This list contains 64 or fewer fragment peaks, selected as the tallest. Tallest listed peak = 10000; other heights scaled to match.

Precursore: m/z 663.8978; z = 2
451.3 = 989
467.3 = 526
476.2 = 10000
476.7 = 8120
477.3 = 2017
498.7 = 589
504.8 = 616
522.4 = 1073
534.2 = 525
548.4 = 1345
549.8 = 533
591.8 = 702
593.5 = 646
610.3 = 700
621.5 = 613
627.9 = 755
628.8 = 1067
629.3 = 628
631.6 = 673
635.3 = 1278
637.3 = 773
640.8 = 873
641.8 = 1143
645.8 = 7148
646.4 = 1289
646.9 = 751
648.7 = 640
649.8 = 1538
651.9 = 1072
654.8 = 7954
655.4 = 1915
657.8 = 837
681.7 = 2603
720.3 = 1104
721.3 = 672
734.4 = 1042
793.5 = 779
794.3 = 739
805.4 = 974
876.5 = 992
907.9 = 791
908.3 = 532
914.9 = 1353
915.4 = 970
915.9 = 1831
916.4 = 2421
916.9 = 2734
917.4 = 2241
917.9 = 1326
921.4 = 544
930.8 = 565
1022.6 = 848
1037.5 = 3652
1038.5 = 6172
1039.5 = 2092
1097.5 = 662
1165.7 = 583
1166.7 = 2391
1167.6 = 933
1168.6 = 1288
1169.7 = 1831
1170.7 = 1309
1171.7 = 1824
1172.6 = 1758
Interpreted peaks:
- y(1), 451.3
- y(2), 522.4
- y(3), 593.5
- y(5), 793.5
- y(6), 921.4
- b(2), 534.2
- b(4), 734.4
- b(5), 805.4
- b(6), 876.5
- b(3)-NH3, 646.4
- a(3), 635.3
- parent-H2O++, 654.8
Suggested sequence: (+304.21)-TQEAAAK(+304.21)
Probability correct: 0.95
Mods: a TMTpro tag on the N-terminus and a TMTpro tag on K7
Elemental formula: C45[13C]14H101N11[15N]4O18
Share of listed intensity explained: 17%
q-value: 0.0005
Precursor neutral mass: 1325.781 Da

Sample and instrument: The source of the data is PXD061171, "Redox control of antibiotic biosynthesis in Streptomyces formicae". The sample was obtained from Streptomyces formicae. Digestion enzyme: trypsin. Acquisition details: instrument Orbitrap Eclipse, fragmentation CID. The fragment scans are low resolution (about ±0.5 m/z).